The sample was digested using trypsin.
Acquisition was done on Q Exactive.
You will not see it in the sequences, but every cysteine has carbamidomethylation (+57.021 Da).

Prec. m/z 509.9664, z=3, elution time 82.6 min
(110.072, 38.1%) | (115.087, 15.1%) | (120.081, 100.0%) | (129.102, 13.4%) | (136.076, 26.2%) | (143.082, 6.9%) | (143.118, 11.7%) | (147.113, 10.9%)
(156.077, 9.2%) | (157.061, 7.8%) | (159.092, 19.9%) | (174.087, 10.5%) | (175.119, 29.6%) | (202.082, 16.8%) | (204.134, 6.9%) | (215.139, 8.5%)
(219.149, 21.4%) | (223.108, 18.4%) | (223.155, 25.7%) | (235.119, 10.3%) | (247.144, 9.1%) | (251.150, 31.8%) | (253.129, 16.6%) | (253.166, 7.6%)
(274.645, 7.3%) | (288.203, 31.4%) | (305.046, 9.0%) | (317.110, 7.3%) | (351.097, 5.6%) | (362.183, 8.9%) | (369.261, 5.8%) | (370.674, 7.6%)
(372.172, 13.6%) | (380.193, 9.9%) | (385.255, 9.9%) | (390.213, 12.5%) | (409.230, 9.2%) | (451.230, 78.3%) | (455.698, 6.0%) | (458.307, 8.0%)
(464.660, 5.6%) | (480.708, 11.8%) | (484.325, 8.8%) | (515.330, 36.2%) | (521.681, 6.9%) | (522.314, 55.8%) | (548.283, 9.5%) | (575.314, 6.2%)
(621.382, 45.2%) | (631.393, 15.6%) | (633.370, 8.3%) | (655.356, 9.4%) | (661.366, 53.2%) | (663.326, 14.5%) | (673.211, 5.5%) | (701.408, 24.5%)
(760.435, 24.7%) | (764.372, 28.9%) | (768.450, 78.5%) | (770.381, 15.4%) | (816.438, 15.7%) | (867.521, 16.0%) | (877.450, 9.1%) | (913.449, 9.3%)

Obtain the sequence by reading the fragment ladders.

The precursor's neutral mass is 1526.877 Da, given m/z 509.9664 and charge 3+.

y ions: C-terminus first, starting mass water plus a proton (19.018):
y1 156.077: +137.059 = H
y2 253.129: +97.052 = P
y3 409.230: +156.101 = R
y4 522.314: +113.084 = L/I
y5 621.382: +99.068 = V
y6 768.450: +147.068 = F
y7 867.521: +99.071 = V
From the end of the y ladder to the whole peptide (MH+): 660.36 = a stretch that the mass alone does not identify

b ions in order from the N-terminus, measured from a proton (1.007):
b2 251.150: +250.143 = a gap that may be H + L/I (this step gives no order)
b3 380.193: +129.043 = E
b4 451.230: +71.037 = A
b5 548.283: +97.053 = P
b6 661.366: +113.083 = L/I
b7 760.435: +99.069 = V

That gives [250.143]EAPLVFVLRPH; these steps do not settle the rest. Any L could be I.

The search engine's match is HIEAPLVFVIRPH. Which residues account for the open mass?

250.143: HI, 250.143 by calculation
Total: 1526.872 Da calculated, 1526.877 Da from the precursor.

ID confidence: almost certain
Peaks accounted for:
  110.072 imm H
  120.081 imm F
  156.077 y1
  219.149 internal VF-28
  223.155 a2
  235.119 y2-18
  247.144 internal VF
  251.150 b2
  253.129 y2
  274.645 b5(2+)
  362.183 b3-18
  369.261 internal VIR
  380.193 b3
  409.230 y3
  451.230 b4
  522.314 y4
  548.283 b5
  621.382 y5
  633.370 a6
  661.366 b6
  760.435 b7
  768.450 y6
  867.521 y7